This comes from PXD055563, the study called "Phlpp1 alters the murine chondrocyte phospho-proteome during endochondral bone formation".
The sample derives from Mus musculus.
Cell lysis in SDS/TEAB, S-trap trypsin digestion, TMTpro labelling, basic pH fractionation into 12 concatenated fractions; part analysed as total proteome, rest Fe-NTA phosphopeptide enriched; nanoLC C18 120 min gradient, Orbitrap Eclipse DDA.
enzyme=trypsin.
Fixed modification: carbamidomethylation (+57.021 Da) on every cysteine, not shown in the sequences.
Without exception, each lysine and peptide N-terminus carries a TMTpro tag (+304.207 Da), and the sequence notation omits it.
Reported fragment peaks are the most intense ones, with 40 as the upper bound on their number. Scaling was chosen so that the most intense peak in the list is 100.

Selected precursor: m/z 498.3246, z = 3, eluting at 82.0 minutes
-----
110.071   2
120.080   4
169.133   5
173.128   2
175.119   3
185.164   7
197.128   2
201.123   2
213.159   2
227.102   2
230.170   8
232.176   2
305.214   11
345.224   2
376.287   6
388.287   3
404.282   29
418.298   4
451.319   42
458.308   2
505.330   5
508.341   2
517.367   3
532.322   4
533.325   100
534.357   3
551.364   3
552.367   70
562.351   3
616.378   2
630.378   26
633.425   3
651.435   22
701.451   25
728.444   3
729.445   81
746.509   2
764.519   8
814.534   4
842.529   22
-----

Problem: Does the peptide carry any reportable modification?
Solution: Nope.

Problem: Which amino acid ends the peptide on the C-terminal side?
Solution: K = lysine.

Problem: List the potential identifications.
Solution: VEPVLVTK, confident, 99%

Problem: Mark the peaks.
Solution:
533.325  b2+
729.445  b4+
552.367  y2+
451.319  y1+
404.282  b1+
630.378  b3+
701.451  a4+
651.435  y3+
842.529  b5+
305.214  whole tag
764.519  y4+
185.164  int VL-CO
376.287  a1+
505.330  a2+
169.133  int PV-CO
814.534  a5+
534.357  y2-H2O+
633.425  y3-H2O+
197.128  int PV
201.123  int VT
173.128  int VT-CO
213.159  int VL
746.509  y4-H2O+
227.102  int EP